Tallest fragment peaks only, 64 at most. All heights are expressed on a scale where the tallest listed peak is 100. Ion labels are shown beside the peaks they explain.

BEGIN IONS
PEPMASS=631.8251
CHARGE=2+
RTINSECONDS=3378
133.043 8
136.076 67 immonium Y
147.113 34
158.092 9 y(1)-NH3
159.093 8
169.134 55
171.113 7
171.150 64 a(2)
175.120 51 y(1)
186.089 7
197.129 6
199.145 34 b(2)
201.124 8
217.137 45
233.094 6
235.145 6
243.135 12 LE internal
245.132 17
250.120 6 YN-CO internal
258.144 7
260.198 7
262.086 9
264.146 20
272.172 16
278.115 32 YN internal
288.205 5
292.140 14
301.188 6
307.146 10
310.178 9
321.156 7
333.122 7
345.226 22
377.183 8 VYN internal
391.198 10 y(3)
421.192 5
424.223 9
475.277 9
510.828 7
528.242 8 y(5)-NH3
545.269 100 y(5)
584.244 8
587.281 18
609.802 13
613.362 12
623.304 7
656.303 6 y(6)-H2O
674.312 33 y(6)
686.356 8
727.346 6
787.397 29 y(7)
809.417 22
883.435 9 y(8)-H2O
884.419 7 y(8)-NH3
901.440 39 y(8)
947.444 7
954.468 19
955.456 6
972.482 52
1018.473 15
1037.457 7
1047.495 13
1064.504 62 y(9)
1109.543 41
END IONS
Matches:
* VVYNLEPGTDR (prob. 99%)
Modifications: none
Elemental formula: C55H87N15O19
Monoisotopic mass: 1261.6303 Da
Backbone bonds with an ion: 7 of 10
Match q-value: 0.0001
Neutral mass: 1261.636 Da

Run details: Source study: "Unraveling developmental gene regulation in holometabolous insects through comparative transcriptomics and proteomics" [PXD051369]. Species sampled: Bombyx mori. Experimental condition: material: whole animal; time: pupa, day 3 post-pupation; stage: pupa. Digestion enzyme: trypsin. Fragmentation: HCD; instrument: Orbitrap Exploris 480.